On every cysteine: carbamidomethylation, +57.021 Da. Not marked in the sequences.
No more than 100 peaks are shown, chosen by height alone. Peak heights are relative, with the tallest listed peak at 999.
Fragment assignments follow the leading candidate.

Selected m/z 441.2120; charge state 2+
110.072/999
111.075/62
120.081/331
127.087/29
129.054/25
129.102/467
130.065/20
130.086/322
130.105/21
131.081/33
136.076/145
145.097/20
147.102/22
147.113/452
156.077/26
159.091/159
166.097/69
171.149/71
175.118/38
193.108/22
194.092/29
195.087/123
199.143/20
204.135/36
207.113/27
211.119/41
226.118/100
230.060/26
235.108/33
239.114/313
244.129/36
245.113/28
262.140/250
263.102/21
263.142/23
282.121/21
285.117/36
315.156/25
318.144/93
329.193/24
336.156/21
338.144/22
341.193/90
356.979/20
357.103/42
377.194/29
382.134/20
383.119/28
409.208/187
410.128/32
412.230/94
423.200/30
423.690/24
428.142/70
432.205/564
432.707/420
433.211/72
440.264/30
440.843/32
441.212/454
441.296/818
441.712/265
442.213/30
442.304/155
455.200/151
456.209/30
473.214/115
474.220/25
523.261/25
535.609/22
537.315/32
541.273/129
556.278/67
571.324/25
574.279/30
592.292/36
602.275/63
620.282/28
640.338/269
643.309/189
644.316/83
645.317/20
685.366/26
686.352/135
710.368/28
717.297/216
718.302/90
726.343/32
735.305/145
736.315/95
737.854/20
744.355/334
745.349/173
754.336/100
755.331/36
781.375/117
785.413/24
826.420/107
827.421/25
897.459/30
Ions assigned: imm(H) 110.072, imm(H) isotope 111.075, imm(F) 120.081, y1-H2O 129.102, y1-NH3 130.086, y1-H2O isotope 130.105, y1 147.113, int SF-CO 207.113, a2 211.119, int SF 235.108, b2 239.114, y2-H2O 244.129, y2-NH3 245.113, y2 262.140, int FD 263.102, y2 isotope 263.142, int TSF-H2O 318.144, int TSF 336.156, y3 409.208, prec-H2O++ 432.205, prec-H2O++ isotope 432.707, prec-H2O++ 2nd isotope 433.211, prec++ 441.212, prec++ isotope 441.712, prec++ 2nd isotope 442.213, b4-H2O 455.200, b4 473.214, b4 isotope 474.220, y4 556.278, a5 592.292, b5-H2O 602.275, b5 620.282, y5 643.309, y5 isotope 644.316, y5 2nd isotope 645.317, b6-H2O 717.297, b6-H2O isotope 718.302, y6-H2O 726.343, b6 735.305, b6 isotope 736.315, y6 744.355
Best hit: HTSFFDK
Confidence: 0.99
Error: +1.7 ppm | Matched intensity: 64% | Source protein: Nuclear distribution protein nudE-like 1 (NDEL1, Q9GZM8) | Taxon: Homo sapiens | Precursor neutral mass: 880.409 Da

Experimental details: The sample is from Homo sapiens. MS/MS fragmentation: HCD.